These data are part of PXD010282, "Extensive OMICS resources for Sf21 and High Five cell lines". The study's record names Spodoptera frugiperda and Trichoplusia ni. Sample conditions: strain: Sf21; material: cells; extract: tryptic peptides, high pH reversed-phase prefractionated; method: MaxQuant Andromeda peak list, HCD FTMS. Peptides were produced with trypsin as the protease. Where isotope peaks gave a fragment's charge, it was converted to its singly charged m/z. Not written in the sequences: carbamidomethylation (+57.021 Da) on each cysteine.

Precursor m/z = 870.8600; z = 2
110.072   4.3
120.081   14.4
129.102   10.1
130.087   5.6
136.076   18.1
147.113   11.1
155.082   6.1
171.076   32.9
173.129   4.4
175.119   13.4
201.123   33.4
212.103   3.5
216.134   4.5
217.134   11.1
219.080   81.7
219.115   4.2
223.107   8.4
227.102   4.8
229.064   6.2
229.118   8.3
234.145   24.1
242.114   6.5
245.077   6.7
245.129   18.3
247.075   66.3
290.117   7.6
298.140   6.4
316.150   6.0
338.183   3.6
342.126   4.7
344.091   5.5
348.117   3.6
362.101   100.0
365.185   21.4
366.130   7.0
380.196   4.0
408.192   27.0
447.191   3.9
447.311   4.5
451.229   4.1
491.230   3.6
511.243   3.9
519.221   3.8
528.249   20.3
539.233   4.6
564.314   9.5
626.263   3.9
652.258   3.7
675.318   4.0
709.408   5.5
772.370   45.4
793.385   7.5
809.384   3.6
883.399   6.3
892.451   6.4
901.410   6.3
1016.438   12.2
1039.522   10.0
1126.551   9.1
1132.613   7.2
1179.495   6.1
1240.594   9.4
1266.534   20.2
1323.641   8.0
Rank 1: DMDISYDEPFYMSK
Est. probability: 99%
Also possible: none found
Elemental formula: C77H109N15O27S2
Error: -0.2 ppm
Matched intensity: 77%
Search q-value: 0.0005
Stretches of unproven order: D1-M2
Fragment matches:
imm F: 120.081
y1-H2O: 129.102
y1-NH3: 130.087
imm Y: 136.076
y1: 147.113
internal-IS-CO: 173.129
internal-IS: 201.123
y2-H2O: 216.134
internal-PF-CO: 217.134
a2: 219.080
internal-EP: 227.102
b2-H2O: 229.064
internal-DI: 229.118
y2: 234.145
internal-DE: 245.077
internal-PF: 245.129
b2: 247.075
internal-DIS-H2O: 298.140
internal-DIS: 316.150
internal-DEP: 342.126
b3-H2O: 344.091
internal-SYD-H2O: 348.117
b3: 362.101
y3: 365.185
internal-SYD: 366.130
internal-PFY: 408.192
internal-MDIS: 447.191
y4: 528.249
internal-PFYM: 539.233
internal-PFYMS: 626.263
y5: 675.318
y6: 772.370
y7-H2O: 883.399
y7: 901.410
y8: 1016.438
y9: 1179.495
y10: 1266.534